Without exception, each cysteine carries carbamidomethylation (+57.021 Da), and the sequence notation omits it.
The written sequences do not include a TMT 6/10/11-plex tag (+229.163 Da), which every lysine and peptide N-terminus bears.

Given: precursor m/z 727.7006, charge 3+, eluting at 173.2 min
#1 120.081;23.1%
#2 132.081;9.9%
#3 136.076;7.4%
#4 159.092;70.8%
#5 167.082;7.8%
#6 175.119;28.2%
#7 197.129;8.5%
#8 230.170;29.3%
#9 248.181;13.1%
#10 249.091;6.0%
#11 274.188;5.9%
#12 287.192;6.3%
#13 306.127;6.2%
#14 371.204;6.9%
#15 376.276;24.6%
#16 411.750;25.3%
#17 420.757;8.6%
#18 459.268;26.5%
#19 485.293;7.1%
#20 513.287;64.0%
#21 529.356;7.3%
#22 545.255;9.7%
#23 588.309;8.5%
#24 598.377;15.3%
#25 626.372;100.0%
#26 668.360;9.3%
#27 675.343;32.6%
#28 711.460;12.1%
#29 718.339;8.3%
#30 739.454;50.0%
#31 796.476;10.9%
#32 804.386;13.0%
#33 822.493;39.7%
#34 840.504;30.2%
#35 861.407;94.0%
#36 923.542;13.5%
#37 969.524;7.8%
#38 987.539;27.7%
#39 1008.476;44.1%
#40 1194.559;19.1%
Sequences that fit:
1. GPELLTM[Oxidation]WFGESEANVR (near certain)
PTMs: oxidation on M7; Elemental formula: C94[13C]4H150N23[15N]O30S; Calculated monoisotopic mass: 2180.0775 Da; Matched intensity: 83%; Backbone bonds with an ion: 14 of 16; Taxon: Homo sapiens; Residues whose order the peaks leave open: P2-E3, A14-N15
Annotation: immonium F 120.081, immonium W 159.092, y1 175.119, whole tag 230.170, internal-TM[Oxidation] 249.091, y2 274.188, b1 287.192, y3-NH3 371.204, y4 459.268, a3 485.293, b3 513.287, y5 588.309, a4 598.377, b4 626.372, y6 675.343, a5 711.460, b5 739.454, y7 804.386, b6-H2O 822.493, b6 840.504, y8 861.407, b7-CH4SO 923.542, b7-H2O 969.524, b7 987.539, y9 1008.476, y10 1194.559

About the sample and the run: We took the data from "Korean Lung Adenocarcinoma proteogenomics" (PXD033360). Organism of origin: Homo sapiens. Sample conditions: material: lung tissue; clinical group: never-smoker lung adenocarcinoma without EGFR or ALK alteration; extract: tryptic peptides, high-pH reversed-phase fraction, global proteome; fraction: 7. Cleaved with trypsin. Instrument and fragmentation method: Q Exactive, HCD.